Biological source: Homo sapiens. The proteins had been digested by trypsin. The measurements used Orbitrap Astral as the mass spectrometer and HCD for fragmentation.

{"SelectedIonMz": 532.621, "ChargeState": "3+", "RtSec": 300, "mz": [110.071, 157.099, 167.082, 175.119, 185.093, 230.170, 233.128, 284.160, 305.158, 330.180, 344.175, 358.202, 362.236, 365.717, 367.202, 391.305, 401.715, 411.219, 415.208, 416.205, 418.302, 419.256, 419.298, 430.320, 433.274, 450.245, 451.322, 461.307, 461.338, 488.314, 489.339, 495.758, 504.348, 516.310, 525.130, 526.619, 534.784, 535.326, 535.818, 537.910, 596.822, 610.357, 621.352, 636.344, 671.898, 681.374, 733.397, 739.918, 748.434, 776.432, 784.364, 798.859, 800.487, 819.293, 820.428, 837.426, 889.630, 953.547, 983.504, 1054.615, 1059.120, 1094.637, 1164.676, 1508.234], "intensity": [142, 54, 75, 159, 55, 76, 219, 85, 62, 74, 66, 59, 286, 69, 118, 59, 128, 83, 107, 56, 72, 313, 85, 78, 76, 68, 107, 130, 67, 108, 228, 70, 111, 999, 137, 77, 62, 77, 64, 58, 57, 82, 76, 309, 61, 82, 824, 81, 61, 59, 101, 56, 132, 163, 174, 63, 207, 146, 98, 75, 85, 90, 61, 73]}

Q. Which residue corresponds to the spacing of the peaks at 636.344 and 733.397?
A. Difference 97.053, in line with proline (P) (residue mass 97.053).

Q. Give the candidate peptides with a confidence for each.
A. [+304.2071]-GPGPYSPSVQFR - very strong

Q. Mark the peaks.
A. 175.12 y1; 450.25 y3; 636.34 y5; 733.40 y6; 367.20 y6²⁺; 820.43 y7; 983.50 y8; 362.24 b1; 516.31 b3; 776.43 b5; 305.16 y2-NH3; 401.72 y7-H2O²⁺; 488.31 a3; 748.43 a5; 526.62 precursor-H2O³⁺; 167.08 internal SP-H2O; 185.09 internal SP; 284.16 internal PSV

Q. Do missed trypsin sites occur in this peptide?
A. None present.

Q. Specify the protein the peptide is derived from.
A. Receptor-type tyrosine-protein phosphatase delta (PTPRD, P23468), residues 1001 to 1012.